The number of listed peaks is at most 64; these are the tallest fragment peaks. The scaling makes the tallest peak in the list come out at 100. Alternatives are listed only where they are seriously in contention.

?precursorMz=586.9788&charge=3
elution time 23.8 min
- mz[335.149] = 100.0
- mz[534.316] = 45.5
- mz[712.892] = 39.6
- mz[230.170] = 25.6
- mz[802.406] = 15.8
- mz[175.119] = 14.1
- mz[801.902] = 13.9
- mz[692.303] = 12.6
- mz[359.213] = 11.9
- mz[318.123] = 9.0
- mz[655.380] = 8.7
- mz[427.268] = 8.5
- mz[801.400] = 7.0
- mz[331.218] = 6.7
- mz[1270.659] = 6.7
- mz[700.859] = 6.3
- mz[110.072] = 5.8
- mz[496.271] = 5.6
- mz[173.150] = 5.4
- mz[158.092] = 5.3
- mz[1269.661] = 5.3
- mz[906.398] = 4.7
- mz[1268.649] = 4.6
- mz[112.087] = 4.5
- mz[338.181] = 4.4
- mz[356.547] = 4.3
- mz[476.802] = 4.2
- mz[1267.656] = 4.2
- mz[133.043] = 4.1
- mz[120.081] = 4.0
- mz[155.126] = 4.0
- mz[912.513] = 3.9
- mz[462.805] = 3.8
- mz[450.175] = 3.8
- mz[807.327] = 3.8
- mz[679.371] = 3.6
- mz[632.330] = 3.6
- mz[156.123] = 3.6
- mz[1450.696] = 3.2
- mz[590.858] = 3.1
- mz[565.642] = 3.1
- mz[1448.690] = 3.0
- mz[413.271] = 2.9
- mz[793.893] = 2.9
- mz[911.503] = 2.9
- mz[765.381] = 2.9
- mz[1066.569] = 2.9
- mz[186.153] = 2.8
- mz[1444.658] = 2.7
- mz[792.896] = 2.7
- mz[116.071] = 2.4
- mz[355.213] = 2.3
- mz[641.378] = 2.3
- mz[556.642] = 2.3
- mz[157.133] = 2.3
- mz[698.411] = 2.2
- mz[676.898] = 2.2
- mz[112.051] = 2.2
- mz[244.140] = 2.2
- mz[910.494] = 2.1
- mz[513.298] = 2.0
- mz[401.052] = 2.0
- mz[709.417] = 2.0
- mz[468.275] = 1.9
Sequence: [TMT6plex]-EHK[TMT6plex]VDIEDC[Carbamidomethyl]R, probability 0.99
Elemental formula: C68[13C]8H125N19[15N]2O24S | Precursor error: +0.5 ppm | Bonds covered: 9 of 9 | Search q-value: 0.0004 | Protein: Interferon-induced protein 35 (Ifi35, F7FJL7) | Species: Rattus norvegicus | Residues the ladder does not order: none
Peak labels: H immonium (110.072) | R-NH3 immonium (112.087) | C(cam) immonium (133.043) | y1-NH3 (158.092) | y1 (175.119) | cleaved tag (230.170) | y2-NH3 (318.123) | a1 (331.218) | y2 (335.149) | b1 (359.213) | b3 2+ (427.268) | y3 (450.175) | a2 (468.275) | b4 2+ (476.802) | b2 (496.271) | b5 2+ (534.316) | b6 2+ (590.858) | y8 2+ (632.330) | b7 2+ (655.380) | y5 (692.303) | y9 2+ (700.859) | internal-HK[TMT6plex]VD (709.417) | b8 2+ (712.892) | y6 (807.327) | y7 (906.398)

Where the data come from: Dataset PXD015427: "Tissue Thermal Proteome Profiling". Organism of origin: Rattus norvegicus. Proteolysis was carried out with trypsin. Acquisition: HCD on Q Exactive.